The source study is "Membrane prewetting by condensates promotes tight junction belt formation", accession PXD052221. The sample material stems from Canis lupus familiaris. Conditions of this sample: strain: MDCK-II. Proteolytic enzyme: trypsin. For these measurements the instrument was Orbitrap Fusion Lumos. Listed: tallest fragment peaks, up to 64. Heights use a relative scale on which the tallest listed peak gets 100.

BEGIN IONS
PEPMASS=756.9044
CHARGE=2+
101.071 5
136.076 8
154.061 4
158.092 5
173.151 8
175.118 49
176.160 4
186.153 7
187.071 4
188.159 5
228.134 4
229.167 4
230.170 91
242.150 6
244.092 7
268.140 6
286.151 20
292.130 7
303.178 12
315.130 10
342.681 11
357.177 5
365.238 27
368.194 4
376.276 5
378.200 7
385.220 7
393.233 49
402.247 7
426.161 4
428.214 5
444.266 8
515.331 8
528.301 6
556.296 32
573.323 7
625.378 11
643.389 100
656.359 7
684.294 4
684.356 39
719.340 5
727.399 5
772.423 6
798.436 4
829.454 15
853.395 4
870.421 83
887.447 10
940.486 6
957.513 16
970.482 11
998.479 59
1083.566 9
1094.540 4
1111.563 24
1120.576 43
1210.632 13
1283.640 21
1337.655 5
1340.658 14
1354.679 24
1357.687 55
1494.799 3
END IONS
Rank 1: (tmt)-YYQADQLVQR
ID confidence: 99%
Other possibilities: none
Error: +0.5 ppm
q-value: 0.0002
Source protein: Dystonin (DST, A0A8C0N4J9)
Protein positions: 646-655
Neutral mass: 1511.794 Da
Ion assignments:
Imm-Q: 101.07
Imm-Y: 136.08
y1-NH3: 158.09
y1: 175.12
int(AD): 187.07
int(VQ): 228.13
tag ion: 230.17
int(QL): 242.15
int(DQ): 244.09
y2-NH3: 286.15
int(YQ): 292.13
y2: 303.18
int(QAD): 315.13
int(DQL): 357.18
a1: 365.24
y3-NH3: 385.22
b1: 393.23
y3: 402.25
int(ADQL): 428.21
y4: 515.33
a2: 528.30
b2: 556.30
y5: 643.39
a3: 656.36
b3: 684.36
y7: 829.45
b5-NH3: 853.40
b5: 870.42
y8-NH3: 940.49
y8: 957.51
a6: 970.48
b6: 998.48
a7: 1083.57
b7-NH3: 1094.54
b7: 1111.56
y9: 1120.58
b8: 1210.63